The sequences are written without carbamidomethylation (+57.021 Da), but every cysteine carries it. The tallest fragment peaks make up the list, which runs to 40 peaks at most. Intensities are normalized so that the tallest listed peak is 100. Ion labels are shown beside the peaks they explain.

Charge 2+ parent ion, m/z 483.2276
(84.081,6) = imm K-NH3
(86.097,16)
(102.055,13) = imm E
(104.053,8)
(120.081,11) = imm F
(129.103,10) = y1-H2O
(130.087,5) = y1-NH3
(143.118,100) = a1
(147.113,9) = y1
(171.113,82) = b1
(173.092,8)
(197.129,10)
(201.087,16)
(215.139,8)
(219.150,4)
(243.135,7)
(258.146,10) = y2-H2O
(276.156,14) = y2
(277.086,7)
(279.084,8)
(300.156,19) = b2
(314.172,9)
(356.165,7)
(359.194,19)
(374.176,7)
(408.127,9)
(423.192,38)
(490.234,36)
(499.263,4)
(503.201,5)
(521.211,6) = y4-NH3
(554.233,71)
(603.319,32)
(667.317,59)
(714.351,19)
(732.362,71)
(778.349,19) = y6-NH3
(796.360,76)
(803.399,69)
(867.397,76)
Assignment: (+42.01)-KEQFDEK - 0.90
Modified residues: acetylation on the N-terminus
Theoretical neutral mass: 964.4502 Da
Stretches of unproven order: Q3-D5

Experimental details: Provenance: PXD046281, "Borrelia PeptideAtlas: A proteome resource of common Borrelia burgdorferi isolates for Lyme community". The analysed material came from Borreliella burgdorferi. Sample details: run type: fraction series; strain: B31-5A4; extract: total proteome, high pH reversed-phase fractionation; fraction: fraction 8.